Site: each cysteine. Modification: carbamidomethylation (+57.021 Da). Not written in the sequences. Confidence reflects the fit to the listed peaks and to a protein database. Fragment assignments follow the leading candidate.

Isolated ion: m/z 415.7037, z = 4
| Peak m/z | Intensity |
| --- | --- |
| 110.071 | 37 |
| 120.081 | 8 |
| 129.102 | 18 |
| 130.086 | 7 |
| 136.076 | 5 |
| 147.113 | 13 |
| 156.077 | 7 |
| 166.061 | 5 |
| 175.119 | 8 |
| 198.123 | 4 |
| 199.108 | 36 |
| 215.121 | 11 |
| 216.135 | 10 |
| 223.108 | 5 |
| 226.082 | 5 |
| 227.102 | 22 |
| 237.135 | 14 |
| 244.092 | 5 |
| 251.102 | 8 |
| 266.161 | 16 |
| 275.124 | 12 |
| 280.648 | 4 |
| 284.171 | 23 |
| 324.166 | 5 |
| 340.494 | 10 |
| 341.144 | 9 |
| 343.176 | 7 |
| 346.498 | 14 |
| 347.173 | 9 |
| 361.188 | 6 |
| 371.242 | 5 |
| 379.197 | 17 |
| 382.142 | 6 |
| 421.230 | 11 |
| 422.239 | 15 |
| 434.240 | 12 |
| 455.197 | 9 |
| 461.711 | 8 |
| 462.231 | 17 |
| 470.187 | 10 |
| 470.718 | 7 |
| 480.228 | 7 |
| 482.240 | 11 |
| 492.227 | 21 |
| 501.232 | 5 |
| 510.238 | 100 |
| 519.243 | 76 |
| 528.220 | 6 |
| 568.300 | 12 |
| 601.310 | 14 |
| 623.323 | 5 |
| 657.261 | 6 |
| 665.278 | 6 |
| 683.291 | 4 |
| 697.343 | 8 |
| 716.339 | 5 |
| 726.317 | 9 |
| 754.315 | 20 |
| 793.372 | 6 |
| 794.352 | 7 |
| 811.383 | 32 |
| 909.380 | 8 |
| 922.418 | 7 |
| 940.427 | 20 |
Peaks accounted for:
147.113 → y1
284.171 → y2
421.230 → y3
568.300 → y4
697.343 → y5
811.383 → y6
940.427 → y7
470.718 → y7^2
519.243 → y8^2
346.498 → y8^3
216.135 → b2
379.197 → b3
510.238 → b4
623.323 → b5
129.102 → y1-18
130.086 → y1-17
266.161 → y2-18
793.372 → y6-18
794.352 → y6-17
922.418 → y7-18
461.711 → y7-18^2
198.123 → b2-18
199.108 → b2-17
361.188 → b3-18
492.227 → b4-18
482.240 → a4
223.108 → int SY-28
226.082 → int EN-18
227.102 → int PE
244.092 → int EN
251.102 → int SY
275.124 → int HH
341.144 → int PEN
382.142 → int SYM
470.187 → int PENE
528.220 → int NEFH
754.315 → int PENEFH
110.071 → imm. H
120.081 → imm. F
136.076 → imm. Y
Plausible peptides:
1. KSYMIPENEFHHK	almost certain, 99%
Chemical formula: C75H110N20O21S
Error: -1.1 ppm
Matched intensity: 76%
Measured neutral mass: 1658.786 Da

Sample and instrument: Sample origin: Homo sapiens. The digesting enzyme was trypsin. Peptide fragmentation: HCD.